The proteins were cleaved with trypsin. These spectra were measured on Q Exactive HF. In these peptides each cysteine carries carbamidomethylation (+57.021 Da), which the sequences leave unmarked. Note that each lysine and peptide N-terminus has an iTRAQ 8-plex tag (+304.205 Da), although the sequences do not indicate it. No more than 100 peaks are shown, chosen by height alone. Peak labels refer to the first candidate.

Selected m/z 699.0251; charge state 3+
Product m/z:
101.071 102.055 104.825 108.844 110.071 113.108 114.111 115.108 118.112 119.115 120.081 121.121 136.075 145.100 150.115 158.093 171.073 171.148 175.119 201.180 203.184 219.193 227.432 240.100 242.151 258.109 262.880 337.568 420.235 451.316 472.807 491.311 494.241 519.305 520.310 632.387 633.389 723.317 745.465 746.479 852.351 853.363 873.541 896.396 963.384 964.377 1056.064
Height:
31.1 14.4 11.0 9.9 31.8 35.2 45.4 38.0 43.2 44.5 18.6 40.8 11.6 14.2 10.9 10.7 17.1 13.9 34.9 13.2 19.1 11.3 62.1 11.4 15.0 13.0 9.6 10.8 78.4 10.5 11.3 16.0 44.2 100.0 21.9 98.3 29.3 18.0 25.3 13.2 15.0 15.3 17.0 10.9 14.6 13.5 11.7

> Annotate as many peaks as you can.
101.071 (immonium Q); 102.055 (immonium E); 113.108 (tag reporter); 114.111 (tag reporter); 115.108 (tag reporter); 118.112 (tag reporter); 119.115 (tag reporter); 121.121 (tag reporter); 158.093 (y1-NH3); 175.119 (y1); 240.100 (int. QE-H2O); 242.151 (int. LQ); 258.109 (int. QE); 420.235 (b1); 491.311 (a2); 494.241 (y4); 519.305 (b2); 520.310 (b2 isotope); 632.387 (b3); 633.389 (b3 isotope); 723.317 (y6); 745.465 (b4); 852.351 (y7); 873.541 (b5); 963.384 (y8-NH3)

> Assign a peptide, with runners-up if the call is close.
  DVILQELQENDTSMR | firm, 99%

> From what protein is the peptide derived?
Cytochrome b-c1 complex subunit 1, mitochondrial (LOC102188264, A0A8C2S1J5), residues 166 to 180 (other genes whose proteins hold it: 1).

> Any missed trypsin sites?
No missed sites.

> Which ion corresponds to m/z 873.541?
The peak at m/z 873.541 is assigned to b5, which represents the first 5 residues (DVILQ), charge 1+.

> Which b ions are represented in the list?
b1, b2, b3, b4 and b5.